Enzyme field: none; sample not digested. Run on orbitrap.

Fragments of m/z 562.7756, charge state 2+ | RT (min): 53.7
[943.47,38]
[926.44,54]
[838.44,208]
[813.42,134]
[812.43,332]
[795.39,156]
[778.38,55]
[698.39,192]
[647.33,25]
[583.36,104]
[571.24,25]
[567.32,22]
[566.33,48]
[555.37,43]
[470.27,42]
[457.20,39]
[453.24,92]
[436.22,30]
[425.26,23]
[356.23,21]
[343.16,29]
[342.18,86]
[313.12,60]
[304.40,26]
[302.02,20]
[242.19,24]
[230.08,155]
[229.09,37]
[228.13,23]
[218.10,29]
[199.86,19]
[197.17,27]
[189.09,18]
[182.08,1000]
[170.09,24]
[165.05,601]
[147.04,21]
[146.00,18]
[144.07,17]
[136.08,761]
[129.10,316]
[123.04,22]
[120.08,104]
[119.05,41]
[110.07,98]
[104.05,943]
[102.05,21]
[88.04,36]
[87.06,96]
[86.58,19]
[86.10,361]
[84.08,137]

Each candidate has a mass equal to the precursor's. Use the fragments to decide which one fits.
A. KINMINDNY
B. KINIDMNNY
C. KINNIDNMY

Answer: C (KINNIDNMY). The b and y ion matches total 4 for A, 4 for B and 9 for C.

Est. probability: 0.99
Marked peaks: 182.08 y1, 104.05 immonium M, 136.08 immonium Y, 86.10 immonium L/I, 812.43 b7, 698.39 b6, 795.39 b7-NH3, 230.08 int DN, 583.36 b5, 87.06 immonium N, 453.24 b4-NH3, 342.18 int INN, 313.12 y2, 926.44 b8-NH3, 566.33 b5-NH3, 470.27 b4, 457.20 int NNID, 943.47 b8, 229.09 int NN, 88.04 immonium D, 343.16 int NID, 242.19 b2, 228.13 int IN, 356.23 b3